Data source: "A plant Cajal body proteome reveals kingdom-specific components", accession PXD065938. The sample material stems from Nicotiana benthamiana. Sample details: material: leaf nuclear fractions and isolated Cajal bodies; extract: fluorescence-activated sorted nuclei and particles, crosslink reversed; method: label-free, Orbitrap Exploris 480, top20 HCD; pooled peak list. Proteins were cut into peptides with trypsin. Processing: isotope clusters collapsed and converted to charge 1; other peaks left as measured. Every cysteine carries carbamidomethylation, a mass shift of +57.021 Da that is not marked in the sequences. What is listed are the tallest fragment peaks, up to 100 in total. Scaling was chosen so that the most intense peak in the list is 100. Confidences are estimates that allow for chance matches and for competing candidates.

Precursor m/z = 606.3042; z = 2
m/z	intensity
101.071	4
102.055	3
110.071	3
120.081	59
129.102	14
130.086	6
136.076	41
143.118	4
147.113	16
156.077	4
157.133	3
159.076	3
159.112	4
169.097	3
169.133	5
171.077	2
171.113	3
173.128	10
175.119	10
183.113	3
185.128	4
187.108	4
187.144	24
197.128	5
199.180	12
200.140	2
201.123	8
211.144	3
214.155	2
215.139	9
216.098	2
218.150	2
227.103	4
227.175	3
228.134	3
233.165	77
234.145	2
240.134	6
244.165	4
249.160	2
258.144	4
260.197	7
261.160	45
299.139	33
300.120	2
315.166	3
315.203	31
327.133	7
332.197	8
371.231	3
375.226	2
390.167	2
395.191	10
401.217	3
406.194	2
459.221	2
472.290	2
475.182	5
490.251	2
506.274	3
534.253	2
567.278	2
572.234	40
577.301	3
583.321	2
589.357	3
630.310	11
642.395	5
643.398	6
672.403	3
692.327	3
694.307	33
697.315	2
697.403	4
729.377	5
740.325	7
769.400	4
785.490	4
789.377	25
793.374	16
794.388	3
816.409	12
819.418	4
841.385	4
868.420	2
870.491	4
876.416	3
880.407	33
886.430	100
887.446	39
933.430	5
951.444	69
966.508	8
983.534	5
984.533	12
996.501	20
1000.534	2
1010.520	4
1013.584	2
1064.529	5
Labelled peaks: [(120.08, "imm(F)"), (129.10, "y1-H2O+"), (130.09, "y1-NH3+"), (147.11, "y1+"), (233.17, "a2+"), (240.13, "internal ASV-H2O"), (258.14, "internal ASV"), (260.20, "y2+"), (261.16, "b2+"), (315.17, "internal ASVG"), (332.20, "b3+"), (371.23, "internal LASV"), (375.23, "y3+"), (401.22, "b4-H2O+"), (490.25, "y4+"), (630.31, "y6-CH4SO+"), (694.31, "y6+"), (729.38, "y7-CH4SO+"), (793.37, "y7+"), (816.41, "y8-CH4SO+"), (880.41, "y8+"), (887.45, "y9-CH4SO+"), (933.43, "y9-H2O+"), (951.44, "y9+"), (1000.53, "y10-CH4SO+"), (1064.53, "y10+")]
Candidate: FLASVGM[Oxidation]DDLK
Probability: 99%
Formula: C53H86N12O18S; Matched intensity: 45%; Backbone bonds with an ion: 9 of 10; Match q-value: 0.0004; Source protein: Pleckstrin homology domain-containing family A member 8-like (LOC104222984, A0A1U7W1Z1); Order not shown by the fragments: G6-M7